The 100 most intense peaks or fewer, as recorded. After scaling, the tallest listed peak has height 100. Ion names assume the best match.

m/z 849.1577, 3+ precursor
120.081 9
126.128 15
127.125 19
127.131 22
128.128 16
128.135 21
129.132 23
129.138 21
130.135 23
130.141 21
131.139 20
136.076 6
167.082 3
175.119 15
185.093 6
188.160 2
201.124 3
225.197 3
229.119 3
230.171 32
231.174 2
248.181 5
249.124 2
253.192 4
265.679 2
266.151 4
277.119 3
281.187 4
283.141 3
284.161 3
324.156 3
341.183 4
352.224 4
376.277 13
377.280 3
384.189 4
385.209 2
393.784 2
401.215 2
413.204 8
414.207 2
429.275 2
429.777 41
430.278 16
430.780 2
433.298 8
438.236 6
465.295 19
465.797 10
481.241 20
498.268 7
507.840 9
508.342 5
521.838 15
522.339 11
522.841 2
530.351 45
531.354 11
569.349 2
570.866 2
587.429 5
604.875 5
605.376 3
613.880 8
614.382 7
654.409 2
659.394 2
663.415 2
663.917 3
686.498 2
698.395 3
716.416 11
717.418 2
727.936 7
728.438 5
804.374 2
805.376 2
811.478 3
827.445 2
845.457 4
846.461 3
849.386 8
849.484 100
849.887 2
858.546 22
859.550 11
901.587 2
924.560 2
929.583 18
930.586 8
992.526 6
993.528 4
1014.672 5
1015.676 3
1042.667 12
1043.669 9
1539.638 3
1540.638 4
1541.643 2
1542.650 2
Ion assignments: y1 (376.277); y2 (433.298); y3 (530.351); y3^2 (265.679); y4 (659.394); y5 (716.416); y6 (845.457); y7 (992.526); b1 (587.429); b2 (686.498); b4 (858.546); b4^2 (429.777); b5 (929.583); b5^2 (465.295); b6 (1042.667); b6^2 (521.838); b8^2 (613.880); b9^2 (663.415); b10^2 (727.936); y6-H2O (827.445); b8-H2O^2 (604.875); b9-H2O^2 (654.409); a5 (901.587); a6 (1014.672); int(PS-H2O) (167.082); int(PS) (185.093); int(VE-CO) (201.124); int(VE) (229.119); int(FE-CO) (249.124); int(PSV-H2O) (266.151); int(FE) (277.119); int(PSV) (284.161); int(PSVE) (413.204); F immonium (120.081); tag ion (230.171); reporter (126.128); reporter (127.125); reporter (127.131); reporter (128.128); reporter (128.135); reporter (129.132); reporter (129.138); reporter (130.135); reporter (130.141); reporter (131.139); tag ion+i (231.174); y1+i (377.280); int(PSVE)+i (414.207); b4^2+i (430.278); b4^2+2i (430.780); b5^2+i (465.797); b6^2+i (522.339); b6^2+2i (522.841); y3+i (531.354); b8-H2O^2+i (605.376); b8^2+i (614.382); b9^2+i (663.917); y5+i (717.418); b10^2+i (728.438); y6+i (846.461); b4+i (859.550); b5+i (930.586); y7+i (993.528); a6+i (1015.676); b6+i (1043.669)
Interpretation: [TMT6plex]-K[TMT6plex]VGDAIPSVEVFEGEPGK[TMT6plex]
ID confidence: 99%
Share of listed intensity explained: 72%
Bonds covered: 15 of 17
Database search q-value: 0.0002
From protein: Peroxiredoxin-5, mitochondrial (Prdx5, P99029)
Position in protein: 53-70
Organism: Mus musculus
Precursor neutral mass: 2544.451 Da
Specificity: one end was not made by the enzyme

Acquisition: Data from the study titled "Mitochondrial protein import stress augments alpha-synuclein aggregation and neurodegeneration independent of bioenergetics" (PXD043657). Species: Mus musculus. Recorded for this sample: material: spinal cord, Triton X-100 insoluble fraction; extract: 0.5% Triton X-100 insoluble fraction. For digestion, trypsin was used. The spectra were recorded on Orbitrap Fusion Lumos.